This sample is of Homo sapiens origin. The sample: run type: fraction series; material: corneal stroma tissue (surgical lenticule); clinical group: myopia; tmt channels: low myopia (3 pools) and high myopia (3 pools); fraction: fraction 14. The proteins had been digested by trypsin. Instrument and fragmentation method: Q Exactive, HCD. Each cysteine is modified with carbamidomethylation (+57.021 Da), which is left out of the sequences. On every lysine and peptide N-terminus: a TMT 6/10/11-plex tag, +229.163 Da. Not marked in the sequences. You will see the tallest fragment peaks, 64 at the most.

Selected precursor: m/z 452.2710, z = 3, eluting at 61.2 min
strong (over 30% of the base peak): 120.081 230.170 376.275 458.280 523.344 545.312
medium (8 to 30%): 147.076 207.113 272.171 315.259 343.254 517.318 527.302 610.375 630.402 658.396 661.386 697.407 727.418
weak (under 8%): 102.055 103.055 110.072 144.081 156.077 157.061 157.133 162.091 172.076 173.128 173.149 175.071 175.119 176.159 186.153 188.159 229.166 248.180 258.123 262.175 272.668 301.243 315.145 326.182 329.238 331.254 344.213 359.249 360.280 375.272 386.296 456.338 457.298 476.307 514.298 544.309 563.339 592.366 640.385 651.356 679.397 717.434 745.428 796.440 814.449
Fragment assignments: 120.081 [Imm-F], 147.076 [internal-SS-CO], 157.061 [internal-SS-H2O], 175.071 [internal-SS], 230.170 [intact tag], 262.175 [y2^2+], 315.259 [a1], 343.254 [b1], 359.249 [y1-NH3], 376.275 [y1], 458.280 [b2], 517.318 [a3], 523.344 [y2], 527.302 [b3-H2O], 545.312 [b3], 592.366 [y3-H2O], 610.375 [y3], 630.402 [a4], 640.385 [b4-H2O], 658.396 [b4], 679.397 [y4-H2O], 697.407 [y4], 717.434 [a5], 727.418 [b5-H2O], 745.428 [b5], 814.449 [b6-H2O]
Candidates, best first:
1) IDSLSSFK [0.99]
PTMs: only the fixed ones | Calculated monoisotopic mass: 1353.7910 Da | Matched intensity: 80% | Bond coverage: 7 of 7 | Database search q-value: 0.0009 | Neutral mass: 1353.791 Da | Order not fixed by the main ion series: none